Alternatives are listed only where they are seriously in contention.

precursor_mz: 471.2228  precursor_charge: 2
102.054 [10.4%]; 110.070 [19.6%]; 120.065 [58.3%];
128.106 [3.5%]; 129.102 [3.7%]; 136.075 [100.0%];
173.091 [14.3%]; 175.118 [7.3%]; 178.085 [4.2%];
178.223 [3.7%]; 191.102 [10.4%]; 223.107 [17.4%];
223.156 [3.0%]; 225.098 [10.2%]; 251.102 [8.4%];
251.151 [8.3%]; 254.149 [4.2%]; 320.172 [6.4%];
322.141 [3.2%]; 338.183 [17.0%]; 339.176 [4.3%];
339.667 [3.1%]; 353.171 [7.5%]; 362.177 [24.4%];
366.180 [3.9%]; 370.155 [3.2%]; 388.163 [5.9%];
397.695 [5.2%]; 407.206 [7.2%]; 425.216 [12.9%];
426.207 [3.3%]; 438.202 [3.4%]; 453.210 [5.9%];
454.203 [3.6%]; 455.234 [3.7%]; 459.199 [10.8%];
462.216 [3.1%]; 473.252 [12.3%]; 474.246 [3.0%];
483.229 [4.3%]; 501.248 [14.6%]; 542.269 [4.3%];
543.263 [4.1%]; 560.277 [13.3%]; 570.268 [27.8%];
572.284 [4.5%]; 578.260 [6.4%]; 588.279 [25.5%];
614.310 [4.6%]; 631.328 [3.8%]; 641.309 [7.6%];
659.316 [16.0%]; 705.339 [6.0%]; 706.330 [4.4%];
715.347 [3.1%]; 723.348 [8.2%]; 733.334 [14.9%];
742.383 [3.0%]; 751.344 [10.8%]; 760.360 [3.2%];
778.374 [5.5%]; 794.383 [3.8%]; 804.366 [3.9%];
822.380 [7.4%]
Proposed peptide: YSLHSYAT (confident, 99%)
PTMs: none | Intensity explained: 72% | Cleavages seen: 7 of 7 | Measured neutral mass: 940.431 Da
Fragment ions:
m/z 120.065: y1
m/z 191.102: y2
m/z 578.260: y5
m/z 778.374: y7
m/z 251.102: b2
m/z 501.248: b4
m/z 588.279: b5
m/z 751.344: b6
m/z 822.380: b7
m/z 102.054: y1-H2O
m/z 173.091: y2-H2O
m/z 760.360: y7-H2O
m/z 483.229: b4-H2O
m/z 570.268: b5-H2O
m/z 733.334: b6-H2O
m/z 804.366: b7-H2O
m/z 223.107: a2
m/z 473.252: a4
m/z 723.348: a6
m/z 794.383: a7
m/z 462.216: precursor-H2O 2+
m/z 223.156: int LH-CO
m/z 225.098: int HS
m/z 251.151: int LH
m/z 320.172: int SLH-H2O
m/z 322.141: int SYA
m/z 338.183: int SLH
m/z 388.163: int HSY
m/z 425.216: int SLHS
m/z 459.199: int HSYA
m/z 110.070: Imm-H
m/z 136.075: Imm-Y

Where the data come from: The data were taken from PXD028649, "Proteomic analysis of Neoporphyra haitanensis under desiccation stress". The sample originates from Pyropia haitanensis. Sample conditions: material: thalli; treatment: hydrated (control). The digesting enzyme was trypsin. Data were collected with HCD fragmentation on Orbitrap Fusion Lumos.